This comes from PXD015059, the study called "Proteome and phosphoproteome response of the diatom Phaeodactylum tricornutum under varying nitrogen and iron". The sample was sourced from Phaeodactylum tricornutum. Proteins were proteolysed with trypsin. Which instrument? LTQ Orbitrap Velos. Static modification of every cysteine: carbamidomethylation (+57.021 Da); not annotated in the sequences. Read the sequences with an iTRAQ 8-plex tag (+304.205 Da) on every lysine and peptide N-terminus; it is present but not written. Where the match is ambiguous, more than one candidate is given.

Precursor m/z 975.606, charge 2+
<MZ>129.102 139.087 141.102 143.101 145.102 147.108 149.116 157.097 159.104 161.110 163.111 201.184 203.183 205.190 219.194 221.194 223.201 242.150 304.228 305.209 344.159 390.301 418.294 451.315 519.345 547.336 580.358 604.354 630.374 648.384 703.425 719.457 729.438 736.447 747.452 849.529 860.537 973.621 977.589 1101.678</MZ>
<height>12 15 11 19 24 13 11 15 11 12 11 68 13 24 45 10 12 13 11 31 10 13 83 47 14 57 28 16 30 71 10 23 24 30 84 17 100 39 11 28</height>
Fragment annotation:
451.315: y1+ +K
580.358: y2+ +E
736.447: y4+ +GV
849.529: y5+ +L
977.589: y6+ +Q
418.294: b1+ +L
547.336: b2+ +E
648.384: b3+ +T
747.452: b4+ +V
860.537: b5+ +L
973.621: b6+ +L
1101.678: b7+ +Q
630.374: b3-H2O+
729.438: b4-H2O+
390.301: a1+
519.345: a2+
719.457: a4+
129.102: internal-GV-CO
157.097: internal-GV
242.150: internal-LQ
305.209: intact tag
Ranking: {"LETVLLQLGVEK": "almost certain"}
Formula: C75[13C]14H156N20[15N]2O25
Calculated mass: 1949.2022 Da
Explained intensity: 69%
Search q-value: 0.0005
Source protein: CHORD domain-containing protein (PTTT1_LOCUS38897, A0A8J9TTU7)
Location: 239-250
Order taken from the database: G9-V10